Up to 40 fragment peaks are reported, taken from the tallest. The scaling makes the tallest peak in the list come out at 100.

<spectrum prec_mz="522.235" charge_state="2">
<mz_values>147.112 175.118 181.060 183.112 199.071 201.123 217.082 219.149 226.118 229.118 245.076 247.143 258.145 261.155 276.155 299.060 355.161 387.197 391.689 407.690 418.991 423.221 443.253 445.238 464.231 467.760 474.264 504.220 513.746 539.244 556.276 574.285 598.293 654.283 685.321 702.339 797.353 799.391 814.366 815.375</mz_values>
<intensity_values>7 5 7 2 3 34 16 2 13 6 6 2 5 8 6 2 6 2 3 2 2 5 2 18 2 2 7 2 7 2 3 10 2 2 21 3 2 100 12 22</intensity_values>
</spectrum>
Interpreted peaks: 147.112 (y1+ +K), 261.155 (y2+ +N), 445.238 (y4+ +PS), 574.285 (y5+ +E), 702.339 (y6+ +Q), 799.391 (y7+ +P), 245.076 (b2+ +DE), 556.276 (y5-H2O+), 391.689 (y7-NH3++), 217.082 (a2+), 226.118 (int. PQ), 355.161 (int. EPQ), 539.244 (int. PQEPS)
First choice: DEPQEPSNK [99%]
Formula: C42H66N12O19
Monoisotopic mass: 1042.4567 Da
Explained intensity: 53%
Bonds covered: 6 of 8
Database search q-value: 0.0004
From protein: Nucleoprotein TPR (TPR, P12270)
Location: 1629-1637
Taxon: Homo sapiens
Neutral mass: 1042.455 Da
Stretches of unproven order: D1-E2, P6-S7

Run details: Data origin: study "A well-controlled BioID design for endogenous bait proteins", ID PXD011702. The sample was sourced from Homo sapiens. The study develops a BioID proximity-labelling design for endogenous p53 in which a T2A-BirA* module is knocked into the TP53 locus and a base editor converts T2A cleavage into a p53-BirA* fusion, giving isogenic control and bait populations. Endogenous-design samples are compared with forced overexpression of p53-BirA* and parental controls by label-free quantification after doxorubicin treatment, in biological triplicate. HCT116 cells, doxorubicin 1 µM and biotin 50 µM for 24 h, RIPA lysis, streptavidin bead enrichment of biotinylated proteins, on-bead trypsin digestion, label-free LC-MS/MS on Q Exactive (HCD). Conditions of this sample: strain: HCT116; material: cells; treatment: doxorubicin and biotin; dose: doxorubicin 1 µM; biotin 50 µM; time: 24 h; medium: McCoy's 5A with dialyzed FBS; extract: streptavidin enrichment of biotinylated proteins. Proteins were cut into peptides with trypsin. The instrument was Q Exactive. Where isotope peaks gave a fragment's charge, it was converted to its singly charged m/z.